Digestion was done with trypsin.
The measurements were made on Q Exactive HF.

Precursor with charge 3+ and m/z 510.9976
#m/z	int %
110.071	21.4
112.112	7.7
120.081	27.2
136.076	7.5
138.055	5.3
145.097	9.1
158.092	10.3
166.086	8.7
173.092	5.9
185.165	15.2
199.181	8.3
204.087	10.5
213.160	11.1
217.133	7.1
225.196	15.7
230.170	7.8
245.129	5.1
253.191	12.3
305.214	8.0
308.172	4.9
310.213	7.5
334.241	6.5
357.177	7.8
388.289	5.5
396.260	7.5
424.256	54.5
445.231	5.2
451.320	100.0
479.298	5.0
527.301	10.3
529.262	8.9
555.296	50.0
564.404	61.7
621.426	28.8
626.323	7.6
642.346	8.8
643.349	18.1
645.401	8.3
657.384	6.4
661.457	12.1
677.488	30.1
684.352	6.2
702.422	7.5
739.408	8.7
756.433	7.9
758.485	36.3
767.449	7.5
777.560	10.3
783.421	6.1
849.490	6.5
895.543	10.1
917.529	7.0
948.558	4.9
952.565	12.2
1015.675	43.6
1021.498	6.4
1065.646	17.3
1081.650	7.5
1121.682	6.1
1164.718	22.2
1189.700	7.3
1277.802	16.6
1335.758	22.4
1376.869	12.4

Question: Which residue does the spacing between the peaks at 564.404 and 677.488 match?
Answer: Observed difference: 113.084. Matching residue: leucine or isoleucine (L/I). Residue mass: 113.084.

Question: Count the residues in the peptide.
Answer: Peptide length = 11 residues.

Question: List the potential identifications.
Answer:
- TALENLIVLLK(+304.21) | 99%

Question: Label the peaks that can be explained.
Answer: a2 at 145.097 | b2 at 173.092 | whole tag at 305.214 | int LEN at 357.177 | y1 at 451.320 | b5 at 529.262 | y2 at 564.404 | b6 at 642.346 | y3 at 677.488

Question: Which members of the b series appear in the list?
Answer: b2, b5 and b6.

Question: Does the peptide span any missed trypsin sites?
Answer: Count: 0.